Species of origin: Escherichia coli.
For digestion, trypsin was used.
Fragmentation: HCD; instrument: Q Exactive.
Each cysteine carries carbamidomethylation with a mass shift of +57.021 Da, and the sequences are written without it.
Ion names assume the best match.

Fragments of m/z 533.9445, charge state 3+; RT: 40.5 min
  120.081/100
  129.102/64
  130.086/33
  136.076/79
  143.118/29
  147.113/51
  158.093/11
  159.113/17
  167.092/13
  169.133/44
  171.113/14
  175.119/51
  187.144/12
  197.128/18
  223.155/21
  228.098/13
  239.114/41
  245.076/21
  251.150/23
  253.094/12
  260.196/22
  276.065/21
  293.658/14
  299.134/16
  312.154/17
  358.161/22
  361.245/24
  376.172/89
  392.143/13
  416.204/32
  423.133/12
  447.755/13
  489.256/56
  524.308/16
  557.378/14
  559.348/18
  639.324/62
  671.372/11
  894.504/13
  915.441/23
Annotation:
- y1 +K, 147.113
- y2 +L, 260.196
- y3 +T, 361.245
- y4 +Y, 524.308
- y5 +F, 671.372
- y7 +DE, 915.441
- b2 +TH, 239.114
- b3 +H, 376.172
- b4 +I, 489.256
- b5²⁺ +P, 293.658
- y1-H2O, 129.102
- y1-NH3, 130.086
- b3-H2O, 358.161
- PV-CO internal, 169.133
- PV internal, 197.128
- HI-CO internal, 223.155
- DE internal, 245.076
- HI internal, 251.150
- PVD internal, 312.154
- DEF internal, 392.143
- imm(F), 120.081
- imm(Y), 136.076
Candidate peptides: {"THHIPVDEFYTLK": 0.99}
Elemental formula: C75H110N18O21
Error: +1.5 ppm
Intensity explained: 68%
Backbone bonds with an ion: 10 of 12
Protein: Phosphatidylglycerophosphatase B (pgpB, P0A925)
Location: 113-125
Precursor neutral mass: 1598.812 Da
Order not shown by the fragments: T1-H2, D7-E8